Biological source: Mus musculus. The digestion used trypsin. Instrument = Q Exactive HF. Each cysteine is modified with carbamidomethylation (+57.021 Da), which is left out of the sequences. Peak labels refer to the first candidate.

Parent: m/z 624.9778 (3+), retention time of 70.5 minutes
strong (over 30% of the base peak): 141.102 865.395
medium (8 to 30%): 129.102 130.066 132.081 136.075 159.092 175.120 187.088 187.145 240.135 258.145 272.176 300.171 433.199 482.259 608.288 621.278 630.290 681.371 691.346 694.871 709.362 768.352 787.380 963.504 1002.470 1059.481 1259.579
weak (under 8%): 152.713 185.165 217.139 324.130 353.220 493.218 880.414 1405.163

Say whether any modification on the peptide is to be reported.
None.

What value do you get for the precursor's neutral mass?
Multiplying (m/z − 1.00728) by 3 gives a neutral mass of 1871.912 Da.

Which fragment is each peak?
- y1 +R, 175.120
- y4 +TGC, 493.218
- y6 +GA, 621.278
- y7 +F, 768.352
- y8 +P, 865.395
- y8²⁺, 433.199
- y9 +H, 1002.470
- y10 +G, 1059.481
- y12 +SL, 1259.579
- y12²⁺, 630.290
- y16²⁺, 787.380
- y17²⁺ +W, 880.414
- b2 +IW, 300.171
- a2, 272.176
- GSL-H2O internal, 240.135
- GSL internal, 258.145
- imm(W), 159.092

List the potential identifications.
IWGGSLSLGHPFGATGCR (confidence 99%)

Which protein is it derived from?
Trifunctional enzyme subunit beta, mitochondrial (Hadhb, Q99JY0), residues 420 to 437.

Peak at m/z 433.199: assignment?
The peak at m/z 433.199 belongs to y8²⁺, i.e. the last 8 residues (PFGATGCR), charge 2+.